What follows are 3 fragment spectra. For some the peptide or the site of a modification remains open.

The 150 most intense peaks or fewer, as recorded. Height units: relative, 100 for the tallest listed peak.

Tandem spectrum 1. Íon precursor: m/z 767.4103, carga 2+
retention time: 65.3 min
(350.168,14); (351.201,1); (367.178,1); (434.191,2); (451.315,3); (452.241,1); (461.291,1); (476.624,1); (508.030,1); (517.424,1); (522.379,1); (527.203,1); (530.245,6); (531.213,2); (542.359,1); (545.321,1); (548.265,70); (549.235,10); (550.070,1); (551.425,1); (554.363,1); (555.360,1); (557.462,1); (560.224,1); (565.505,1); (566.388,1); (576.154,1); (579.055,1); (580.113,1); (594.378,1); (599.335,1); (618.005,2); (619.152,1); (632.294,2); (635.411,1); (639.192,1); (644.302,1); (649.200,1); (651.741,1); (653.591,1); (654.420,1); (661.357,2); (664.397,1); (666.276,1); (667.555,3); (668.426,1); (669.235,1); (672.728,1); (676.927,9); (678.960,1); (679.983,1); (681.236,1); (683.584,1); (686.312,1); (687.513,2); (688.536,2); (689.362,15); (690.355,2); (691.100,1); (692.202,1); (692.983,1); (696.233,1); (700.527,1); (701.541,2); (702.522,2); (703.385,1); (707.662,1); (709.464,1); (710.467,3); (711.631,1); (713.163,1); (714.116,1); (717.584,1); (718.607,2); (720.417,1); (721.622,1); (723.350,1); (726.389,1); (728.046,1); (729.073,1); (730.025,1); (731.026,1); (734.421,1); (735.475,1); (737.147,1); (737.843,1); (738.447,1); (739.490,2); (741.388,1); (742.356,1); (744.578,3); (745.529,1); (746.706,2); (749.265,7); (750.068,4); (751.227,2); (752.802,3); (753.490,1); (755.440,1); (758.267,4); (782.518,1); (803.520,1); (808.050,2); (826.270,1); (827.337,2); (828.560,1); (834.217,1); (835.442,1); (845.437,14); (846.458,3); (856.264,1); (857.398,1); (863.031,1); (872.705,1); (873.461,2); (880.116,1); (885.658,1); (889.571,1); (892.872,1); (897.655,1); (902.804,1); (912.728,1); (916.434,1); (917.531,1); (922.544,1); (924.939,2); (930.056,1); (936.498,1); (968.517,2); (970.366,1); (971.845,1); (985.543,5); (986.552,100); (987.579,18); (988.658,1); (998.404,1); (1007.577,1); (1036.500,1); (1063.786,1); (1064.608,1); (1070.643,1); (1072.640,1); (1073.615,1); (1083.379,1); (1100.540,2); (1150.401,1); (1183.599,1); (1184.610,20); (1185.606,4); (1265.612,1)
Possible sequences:
1. [TMTpro]-EPSAPSIPTPAY - 30%
Measured neutral mass: 1532.806 Da
Ions assigned: 350.168 is y(3) +PAY, 548.265 is y(5) +PT, 661.357 is y(6) +I, 845.437 is y(8) +PS, 916.434 is y(9) +A, 1100.540 is y(11) +PS, 689.362 is b(4), 873.461 is b(6) +PS, 986.552 is b(7) +I, 1184.610 is b(9) +PT, 530.245 is y(5)-H2O, 968.517 is b(7)-H2O, 690.355 is b(4) iso1, 1185.606 is b(9) iso1

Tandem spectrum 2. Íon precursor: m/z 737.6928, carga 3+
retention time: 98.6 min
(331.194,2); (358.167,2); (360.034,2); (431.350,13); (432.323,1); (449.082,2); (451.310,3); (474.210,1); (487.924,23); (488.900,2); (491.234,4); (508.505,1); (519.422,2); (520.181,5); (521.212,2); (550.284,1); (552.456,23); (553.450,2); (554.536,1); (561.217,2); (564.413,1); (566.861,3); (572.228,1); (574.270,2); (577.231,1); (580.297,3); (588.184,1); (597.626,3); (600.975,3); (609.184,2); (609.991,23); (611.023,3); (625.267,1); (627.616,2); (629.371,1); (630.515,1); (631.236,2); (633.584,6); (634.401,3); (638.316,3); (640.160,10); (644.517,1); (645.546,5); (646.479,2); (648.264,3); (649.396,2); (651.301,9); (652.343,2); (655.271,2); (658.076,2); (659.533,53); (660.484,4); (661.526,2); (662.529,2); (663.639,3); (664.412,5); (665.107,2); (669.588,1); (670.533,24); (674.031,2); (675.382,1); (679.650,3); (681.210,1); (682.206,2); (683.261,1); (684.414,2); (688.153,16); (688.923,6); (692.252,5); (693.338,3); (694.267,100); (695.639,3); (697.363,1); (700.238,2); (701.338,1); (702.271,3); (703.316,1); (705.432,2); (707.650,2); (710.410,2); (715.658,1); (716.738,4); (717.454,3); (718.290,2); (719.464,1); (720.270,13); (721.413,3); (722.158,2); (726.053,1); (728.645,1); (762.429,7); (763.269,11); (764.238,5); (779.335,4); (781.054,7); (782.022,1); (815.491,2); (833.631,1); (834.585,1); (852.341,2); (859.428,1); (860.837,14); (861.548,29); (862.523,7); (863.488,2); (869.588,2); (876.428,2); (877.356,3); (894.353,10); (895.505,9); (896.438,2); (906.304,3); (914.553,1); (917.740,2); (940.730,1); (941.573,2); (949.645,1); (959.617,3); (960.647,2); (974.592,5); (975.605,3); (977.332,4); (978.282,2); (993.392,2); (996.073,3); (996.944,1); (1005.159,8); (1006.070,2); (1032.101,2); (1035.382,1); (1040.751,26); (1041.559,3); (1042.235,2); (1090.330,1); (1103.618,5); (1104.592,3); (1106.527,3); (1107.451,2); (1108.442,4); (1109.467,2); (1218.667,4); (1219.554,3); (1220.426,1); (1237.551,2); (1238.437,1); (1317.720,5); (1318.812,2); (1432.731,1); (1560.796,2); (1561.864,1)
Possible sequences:
1. [TMTpro]-TLDQVLEDVDQC[Carbamidomethyl]C[Carbamidomethyl]QAL - 90%
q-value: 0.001
Protein: Metaxin-2 (MTX2, O75431)
Measured neutral mass: 2210.057 Da
Ions assigned: 331.194 is y(3) +QAL, 491.234 is y(4) +C[Carbamidomethyl], 779.335 is y(6) +QC[Carbamidomethyl], 894.353 is y(7) +D, 993.392 is y(8) +V, 1108.442 is y(9) +D, 634.401 is b(3) +[TMTpro]-TLD, 762.429 is b(4) +Q, 974.592 is b(6) +VL, 1103.618 is b(7) +E, 1218.667 is b(8) +D, 1317.720 is b(9) +V, 1432.731 is b(10) +D, 1560.796 is b(11) +Q, 474.210 is y(4)-NH3, 877.356 is y(7)-NH3, 1220.426 is y(10)-NH3, 975.605 is b(6) iso1

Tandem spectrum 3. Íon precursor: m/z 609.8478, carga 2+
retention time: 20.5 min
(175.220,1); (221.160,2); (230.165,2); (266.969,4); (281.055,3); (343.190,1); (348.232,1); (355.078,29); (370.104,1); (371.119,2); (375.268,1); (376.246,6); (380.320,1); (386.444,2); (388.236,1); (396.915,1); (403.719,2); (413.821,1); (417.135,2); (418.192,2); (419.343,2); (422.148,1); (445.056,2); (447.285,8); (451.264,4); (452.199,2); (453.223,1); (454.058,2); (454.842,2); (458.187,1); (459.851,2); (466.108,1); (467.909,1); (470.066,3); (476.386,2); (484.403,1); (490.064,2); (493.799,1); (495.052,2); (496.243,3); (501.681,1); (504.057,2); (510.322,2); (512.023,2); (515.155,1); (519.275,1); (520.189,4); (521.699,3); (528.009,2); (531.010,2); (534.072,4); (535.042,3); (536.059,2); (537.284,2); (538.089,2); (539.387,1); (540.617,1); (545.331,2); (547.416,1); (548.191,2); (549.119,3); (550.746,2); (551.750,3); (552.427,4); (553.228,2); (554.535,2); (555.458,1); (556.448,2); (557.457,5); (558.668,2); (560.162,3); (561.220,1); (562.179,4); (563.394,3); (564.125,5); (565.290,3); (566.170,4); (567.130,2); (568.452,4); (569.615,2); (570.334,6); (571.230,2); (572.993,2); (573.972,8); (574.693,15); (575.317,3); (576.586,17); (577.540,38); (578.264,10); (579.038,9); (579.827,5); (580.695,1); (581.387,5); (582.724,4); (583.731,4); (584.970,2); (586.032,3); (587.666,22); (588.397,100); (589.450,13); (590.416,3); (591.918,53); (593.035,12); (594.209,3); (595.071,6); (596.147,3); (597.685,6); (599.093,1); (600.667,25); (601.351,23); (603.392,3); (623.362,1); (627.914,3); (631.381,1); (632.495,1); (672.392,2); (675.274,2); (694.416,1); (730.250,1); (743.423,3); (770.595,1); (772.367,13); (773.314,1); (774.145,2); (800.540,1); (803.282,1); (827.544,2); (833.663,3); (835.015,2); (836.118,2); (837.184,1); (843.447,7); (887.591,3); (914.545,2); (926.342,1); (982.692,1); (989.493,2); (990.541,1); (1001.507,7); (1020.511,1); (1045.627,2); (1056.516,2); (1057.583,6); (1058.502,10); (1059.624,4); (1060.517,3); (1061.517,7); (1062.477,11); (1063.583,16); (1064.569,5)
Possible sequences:
1. [TMTpro]-AAPGAAGSR[Deamidated]R - 35%
Measured neutral mass: 1217.681 Da
Ions assigned: 843.447 is y(9), 376.246 is b(1) +[TMTpro]-A, 447.285 is b(2) +A, 601.351 is b(4) +PG, 672.392 is b(5) +A, 743.423 is b(6) +A

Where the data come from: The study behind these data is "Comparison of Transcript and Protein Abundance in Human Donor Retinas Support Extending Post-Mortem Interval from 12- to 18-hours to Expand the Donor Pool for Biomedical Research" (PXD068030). Origin (species): Homo sapiens. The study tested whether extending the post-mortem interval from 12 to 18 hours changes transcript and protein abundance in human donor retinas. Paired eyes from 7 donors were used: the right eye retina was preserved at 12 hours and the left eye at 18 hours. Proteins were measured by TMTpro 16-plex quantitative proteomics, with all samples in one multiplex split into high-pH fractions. The protease used was trypsin. Recorded with CID fragmentation (instrument: Orbitrap Eclipse).